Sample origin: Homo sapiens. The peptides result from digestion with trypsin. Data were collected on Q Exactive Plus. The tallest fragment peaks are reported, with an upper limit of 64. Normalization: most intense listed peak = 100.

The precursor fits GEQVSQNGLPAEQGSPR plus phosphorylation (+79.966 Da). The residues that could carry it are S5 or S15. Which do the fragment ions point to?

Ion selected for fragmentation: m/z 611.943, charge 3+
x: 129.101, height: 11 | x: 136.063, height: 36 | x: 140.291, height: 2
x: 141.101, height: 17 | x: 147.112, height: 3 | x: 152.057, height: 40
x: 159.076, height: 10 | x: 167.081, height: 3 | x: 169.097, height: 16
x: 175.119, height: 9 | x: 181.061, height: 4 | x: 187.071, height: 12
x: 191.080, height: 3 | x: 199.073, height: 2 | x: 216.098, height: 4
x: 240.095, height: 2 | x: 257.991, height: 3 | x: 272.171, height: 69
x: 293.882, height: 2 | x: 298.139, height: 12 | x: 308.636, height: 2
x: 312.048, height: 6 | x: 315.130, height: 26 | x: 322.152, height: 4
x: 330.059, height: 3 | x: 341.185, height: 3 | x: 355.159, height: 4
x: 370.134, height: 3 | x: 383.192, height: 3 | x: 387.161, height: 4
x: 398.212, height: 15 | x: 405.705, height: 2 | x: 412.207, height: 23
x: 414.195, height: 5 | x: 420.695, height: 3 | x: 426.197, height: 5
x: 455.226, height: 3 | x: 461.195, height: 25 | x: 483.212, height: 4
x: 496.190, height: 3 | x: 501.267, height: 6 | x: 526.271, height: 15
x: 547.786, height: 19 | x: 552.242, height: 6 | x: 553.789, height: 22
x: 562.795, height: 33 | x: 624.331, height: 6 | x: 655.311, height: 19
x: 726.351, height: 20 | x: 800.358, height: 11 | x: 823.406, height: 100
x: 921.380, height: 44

Evidence: y8 2+ at 461.195, b8 at 800.358 and y8 at 921.380. Fits S15. Does not fit S5. It sits on S15: GEQVSQNGLPAEQGS[Phospho]PR.

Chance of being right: 0.99
Peak labels:
141.101	internal PA-CO
159.076	a2
169.097	internal PA
175.119	y1
187.071	b2
216.098	internal SQ
272.171	y2
298.139	internal PAE
315.130	b3
387.161	internal SQNG
398.212	y4-H3PO4
412.207	y8-H3PO4 2+
414.195	b4
426.197	internal PAEQ
461.195	y8 2+
496.190	y4
526.271	y5-H3PO4
655.311	y6-H3PO4
726.351	y7-H3PO4
800.358	b8
823.406	y8-H3PO4
921.380	y8